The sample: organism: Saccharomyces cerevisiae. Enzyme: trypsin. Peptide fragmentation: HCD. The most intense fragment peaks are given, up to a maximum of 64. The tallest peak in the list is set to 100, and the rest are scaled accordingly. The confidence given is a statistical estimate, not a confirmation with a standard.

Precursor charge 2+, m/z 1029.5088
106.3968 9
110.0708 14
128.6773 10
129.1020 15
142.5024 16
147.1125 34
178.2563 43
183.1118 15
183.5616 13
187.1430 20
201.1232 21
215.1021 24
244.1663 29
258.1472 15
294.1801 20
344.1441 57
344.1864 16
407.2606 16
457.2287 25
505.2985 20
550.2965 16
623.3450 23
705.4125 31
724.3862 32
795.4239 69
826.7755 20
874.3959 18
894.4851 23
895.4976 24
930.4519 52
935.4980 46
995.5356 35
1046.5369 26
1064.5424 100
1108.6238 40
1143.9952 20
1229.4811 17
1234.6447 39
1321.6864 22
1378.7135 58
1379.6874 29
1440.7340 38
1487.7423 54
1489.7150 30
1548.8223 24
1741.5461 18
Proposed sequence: DVSSTQGM(+15.99)QLTVATSELFK (confidence 99%)
Modifications: oxidation on M8
Theoretical neutral mass: 2056.9987 Da
Error: +2.1 ppm
Explained intensity: 28%
Backbone bonds with an ion: 11 of 18
Measured neutral mass: 2057.003 Da
Residues whose order the peaks leave open: D1-V2, S3-Q6, G7-Q9, S15-E16
Identified fragments: 129.1020 y(1)-H2O, 147.1125 y(1), 215.1021 b(2), 294.1801 y(2), 407.2606 y(3), 623.3450 y(5), 724.3862 y(6), 795.4239 y(7), 894.4851 y(8), 995.5356 y(9), 1108.6238 y(10), 1440.7340 y(13)